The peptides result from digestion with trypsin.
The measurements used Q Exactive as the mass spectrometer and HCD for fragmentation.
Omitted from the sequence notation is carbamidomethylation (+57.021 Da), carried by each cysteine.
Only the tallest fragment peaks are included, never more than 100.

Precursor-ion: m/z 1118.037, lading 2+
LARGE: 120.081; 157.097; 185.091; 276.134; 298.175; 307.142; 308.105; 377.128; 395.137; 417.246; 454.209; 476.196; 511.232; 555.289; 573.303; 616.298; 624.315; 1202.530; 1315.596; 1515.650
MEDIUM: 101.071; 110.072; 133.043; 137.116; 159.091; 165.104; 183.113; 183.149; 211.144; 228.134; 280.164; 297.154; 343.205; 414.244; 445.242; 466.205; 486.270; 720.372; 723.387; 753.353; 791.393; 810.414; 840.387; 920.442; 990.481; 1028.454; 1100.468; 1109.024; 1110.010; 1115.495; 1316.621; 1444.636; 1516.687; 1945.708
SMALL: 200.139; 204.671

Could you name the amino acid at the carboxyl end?
K = lysine.

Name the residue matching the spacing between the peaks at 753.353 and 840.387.
The residue matching the gap of 87.034 is serine (S), residue mass 87.032.

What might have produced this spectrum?
SPLFQFAEISSSTSHSDASTK[Label:13C(6)15N(2)]
Reliability: confident, 99%

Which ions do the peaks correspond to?
298.175	b3
1202.530	y12
120.081	Imm-F
185.091	b2
573.303	b5
616.298	y6
276.134	FQ internal
417.246	a4
1315.596	y13
157.097	a2
555.289	b5-H2O
280.164	b3-H2O
445.242	b4
414.244	y4
1115.495	y11
1444.636	y14
753.353	y7
211.144	PL internal
183.149	PL-CO internal
137.116	y1-H2O
1109.024	precursor-H2O++
486.270	PLFQ internal
101.071	Imm-Q
110.072	Imm-H
1028.454	y10
720.372	b6
840.387	y8
791.393	b7
343.205	y3
920.442	b8

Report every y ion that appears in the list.
y3, y4, y6, y7, y8, y10, y11, y12, y13 and y14.

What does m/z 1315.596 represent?
m/z 1315.596 represents y13, namely the last 13 residues (ISSSTSHSDASTK), charge 1+.